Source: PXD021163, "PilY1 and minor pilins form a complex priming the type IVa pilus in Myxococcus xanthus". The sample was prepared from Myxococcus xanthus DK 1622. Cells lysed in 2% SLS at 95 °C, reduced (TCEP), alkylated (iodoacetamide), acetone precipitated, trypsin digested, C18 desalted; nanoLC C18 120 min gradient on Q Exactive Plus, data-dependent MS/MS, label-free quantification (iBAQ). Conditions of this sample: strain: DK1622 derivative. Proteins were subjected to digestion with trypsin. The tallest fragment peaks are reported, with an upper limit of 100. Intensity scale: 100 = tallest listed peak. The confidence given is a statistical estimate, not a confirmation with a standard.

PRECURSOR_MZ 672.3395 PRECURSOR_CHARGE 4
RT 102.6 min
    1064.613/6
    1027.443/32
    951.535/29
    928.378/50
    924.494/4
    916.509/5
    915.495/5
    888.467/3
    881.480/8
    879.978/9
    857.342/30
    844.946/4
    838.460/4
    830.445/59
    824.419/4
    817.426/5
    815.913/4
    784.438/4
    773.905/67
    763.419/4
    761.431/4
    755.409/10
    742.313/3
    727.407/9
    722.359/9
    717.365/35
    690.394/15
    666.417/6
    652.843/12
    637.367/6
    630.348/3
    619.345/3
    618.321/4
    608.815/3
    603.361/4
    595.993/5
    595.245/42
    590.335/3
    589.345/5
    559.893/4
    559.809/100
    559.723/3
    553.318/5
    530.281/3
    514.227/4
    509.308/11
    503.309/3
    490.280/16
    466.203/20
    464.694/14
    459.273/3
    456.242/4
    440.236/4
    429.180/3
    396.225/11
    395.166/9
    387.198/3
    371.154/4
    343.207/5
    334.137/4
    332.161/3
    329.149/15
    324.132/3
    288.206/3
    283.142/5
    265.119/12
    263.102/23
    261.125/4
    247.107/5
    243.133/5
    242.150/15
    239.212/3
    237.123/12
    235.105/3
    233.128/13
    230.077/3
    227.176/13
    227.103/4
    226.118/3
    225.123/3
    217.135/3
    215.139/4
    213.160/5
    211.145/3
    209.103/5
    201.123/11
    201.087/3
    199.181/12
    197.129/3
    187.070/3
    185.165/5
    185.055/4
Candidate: HADAAEFDAVLLEADPFREPVFAR [98%]
PTMs: none
Chemical formula: C122H180N32O37
Monoisotopic mass: 2685.3187 Da
Matched intensity: 63%
Cleavages seen: 14 of 23
Protein: Tetratricopeptide repeat protein (MXAN_6419, Q1CYI0)
Residues whose order the peaks leave open: H1-A2, A14-D15, P16-E19, P20-R24
Annotated peaks: 185.17 (internal VL-CO), 187.07 (internal AD), 197.13 (internal PV), 199.18 (internal LL-CO), 201.09 (internal AE), 209.10 (b(2)), 213.16 (internal VL), 215.14 (internal LE-CO), 225.12 (internal LE-H2O), 227.10 (internal EP), 227.18 (internal LL), 235.11 (internal FD-CO), 243.13 (internal LE), 263.10 (internal FD), 324.13 (b(3)), 334.14 (internal FDA), 395.17 (b(4)), 429.18 (b(8)++), 464.69 (b(9)++), 466.20 (b(5)), 514.23 (b(10)++), 559.81 (y(9)++), 589.35 (y(5)), 595.25 (b(6)), 608.82 (y(10)-NH3++), 652.84 (y(11)++), 717.37 (y(12)++), 742.31 (b(7)), 773.91 (y(13)++), 830.45 (y(14)++), 857.34 (b(8)), 879.98 (y(15)++), 915.50 (y(16)++), 928.38 (b(9)), 1027.44 (b(10))